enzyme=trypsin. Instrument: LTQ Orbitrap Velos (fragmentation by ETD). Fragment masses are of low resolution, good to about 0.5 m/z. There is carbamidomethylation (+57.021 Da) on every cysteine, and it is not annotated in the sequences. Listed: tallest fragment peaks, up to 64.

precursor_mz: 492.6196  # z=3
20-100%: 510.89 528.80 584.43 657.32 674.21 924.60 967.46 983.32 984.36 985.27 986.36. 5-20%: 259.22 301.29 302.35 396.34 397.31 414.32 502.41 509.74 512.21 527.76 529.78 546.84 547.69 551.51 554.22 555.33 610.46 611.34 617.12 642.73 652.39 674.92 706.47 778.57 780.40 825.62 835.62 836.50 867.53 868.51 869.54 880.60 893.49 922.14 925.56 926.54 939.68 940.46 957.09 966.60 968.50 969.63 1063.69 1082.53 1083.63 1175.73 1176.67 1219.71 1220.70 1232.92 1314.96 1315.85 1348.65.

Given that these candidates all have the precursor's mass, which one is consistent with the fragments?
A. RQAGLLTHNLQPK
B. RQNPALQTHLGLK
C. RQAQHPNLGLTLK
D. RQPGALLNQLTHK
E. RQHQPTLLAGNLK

(B)
Per candidate, the matched c and z ions number 4 for A, 15 for B, 5 for C, 8 for D and 5 for E.

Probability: 0.99
Fragment ions: 674.21 is c12^2, 584.43 is c5, 780.40 is z7, 1176.67 is c10, 1175.73 is z11, 302.35 is c2, 926.54 is c8, 652.39 is z6 or z12^2, 414.32 is z4, 893.49 is z8, 301.29 is z3, 551.51 is z5, 825.62 is c7, 1063.69 is c9